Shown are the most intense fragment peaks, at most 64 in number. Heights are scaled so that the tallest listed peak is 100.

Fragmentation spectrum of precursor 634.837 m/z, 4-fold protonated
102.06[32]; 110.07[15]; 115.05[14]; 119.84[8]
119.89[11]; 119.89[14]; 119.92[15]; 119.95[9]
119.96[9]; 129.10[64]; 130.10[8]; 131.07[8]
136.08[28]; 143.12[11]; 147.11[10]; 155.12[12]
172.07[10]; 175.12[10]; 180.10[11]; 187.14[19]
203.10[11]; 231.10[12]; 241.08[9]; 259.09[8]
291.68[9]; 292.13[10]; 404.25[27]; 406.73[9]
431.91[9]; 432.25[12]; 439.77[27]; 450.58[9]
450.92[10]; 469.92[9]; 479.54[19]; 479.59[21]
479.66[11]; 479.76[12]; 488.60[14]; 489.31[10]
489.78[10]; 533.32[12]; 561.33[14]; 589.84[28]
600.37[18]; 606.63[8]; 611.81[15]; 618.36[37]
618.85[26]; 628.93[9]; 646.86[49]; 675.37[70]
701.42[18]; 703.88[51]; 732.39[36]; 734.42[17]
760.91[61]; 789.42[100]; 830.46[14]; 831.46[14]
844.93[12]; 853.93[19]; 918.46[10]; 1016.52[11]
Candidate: KVASTLTEEGGGGGGGGGSVAPKPPRGR
Assignment confidence: 99%
Mods: none; Molecular formula: C105H178N36O37; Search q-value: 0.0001; Taxon: Homo sapiens; Residues whose order the peaks leave open: K1-L6, G18-S19, P22-K23, P24-G27
Assignments:
ion	m/z
y1	175.12
y5++	291.68
y7++	404.25
y8++	439.77
y9++	489.31
y11++	561.33
y12++	589.84
y13++	618.36
y14++	646.86
y15++	675.37
y15+++	450.58
y16++	703.88
y17++	732.39
y17+++	488.60
y18++	760.91
y19++	789.42
y20++	853.93
y21++	918.46
b6	600.37
b7	701.42
b8	830.46
b10	1016.52
y20-H2O++	844.93
b8-H2O++	406.73
internal-GG	115.05
internal-GGG	172.07
internal-TE-CO	203.10
internal-TE	231.10
internal-EE-H2O	241.08
internal-EE	259.09
E immonium	102.06
y15+++ iso1	450.92
b8 iso1	831.46

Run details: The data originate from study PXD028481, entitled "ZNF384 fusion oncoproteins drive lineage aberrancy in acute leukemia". This sample is of Homo sapiens origin. Digestion of the proteins employed trypsin. Acquisition details: instrument Q Exactive, fragmentation HCD.